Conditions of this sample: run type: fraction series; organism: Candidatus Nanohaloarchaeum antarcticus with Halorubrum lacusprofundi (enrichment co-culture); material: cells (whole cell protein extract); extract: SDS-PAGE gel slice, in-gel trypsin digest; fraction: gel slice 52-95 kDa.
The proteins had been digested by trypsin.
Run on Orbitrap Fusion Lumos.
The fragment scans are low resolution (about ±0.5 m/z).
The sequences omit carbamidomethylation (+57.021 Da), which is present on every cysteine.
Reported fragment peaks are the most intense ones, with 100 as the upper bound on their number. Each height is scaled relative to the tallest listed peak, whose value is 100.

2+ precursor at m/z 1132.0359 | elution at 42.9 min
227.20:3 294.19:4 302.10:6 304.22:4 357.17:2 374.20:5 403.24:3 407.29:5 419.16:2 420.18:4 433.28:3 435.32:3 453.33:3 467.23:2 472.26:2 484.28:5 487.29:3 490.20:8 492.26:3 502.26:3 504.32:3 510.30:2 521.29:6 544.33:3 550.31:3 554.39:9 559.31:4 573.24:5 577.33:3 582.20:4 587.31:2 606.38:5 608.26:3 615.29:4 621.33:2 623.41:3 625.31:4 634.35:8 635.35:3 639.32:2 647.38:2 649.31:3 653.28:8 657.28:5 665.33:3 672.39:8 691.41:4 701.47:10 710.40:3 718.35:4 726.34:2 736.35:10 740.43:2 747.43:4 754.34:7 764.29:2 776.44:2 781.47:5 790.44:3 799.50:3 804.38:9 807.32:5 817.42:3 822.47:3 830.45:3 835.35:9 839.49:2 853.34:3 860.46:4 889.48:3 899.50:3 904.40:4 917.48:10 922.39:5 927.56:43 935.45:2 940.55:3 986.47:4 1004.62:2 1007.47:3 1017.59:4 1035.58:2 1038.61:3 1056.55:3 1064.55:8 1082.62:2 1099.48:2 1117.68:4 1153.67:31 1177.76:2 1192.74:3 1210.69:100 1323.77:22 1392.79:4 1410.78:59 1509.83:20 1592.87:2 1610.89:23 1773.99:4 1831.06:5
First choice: ADDMGYTVSIGPEPEFFLFK
Estimated probability: 99%
PTMs: none; Elemental formula: C106H151N21O32S; Theoretical neutral mass: 2262.0555 Da; Mass error: +0.8 ppm; Bonds covered: 16 of 19; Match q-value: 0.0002
Annotated peaks: 1210.69 is y10 | 1410.78 is y12 | 927.56 is y7 | 1153.67 is y9 | 1610.89 is y14 | 1323.77 is y11 | 1509.83 is y13 | 736.35 is b7-H2O | 701.47 is y5 | 554.39 is y4 | 835.35 is b8-H2O | 653.28 is b6 | 490.20 is b5 | 754.34 is b7 | 302.10 is b3 | 407.29 is y3 | 1831.06 is y16 | 922.39 is b9-H2O | 1392.79 is y12-H2O | 625.31 is a6 | 294.19 is y2 | 1773.99 is y15 | 1192.74 is y10-H2O | 1056.55 is y8 | 853.34 is b8 | 433.28 is b4 | 1038.61 is y8-H2O | 830.45 is y6 | 940.55 is b9 | 726.34 is a7 | 1035.58 is b10-H2O | 472.26 is b5-H2O | 1592.87 is y14-H2O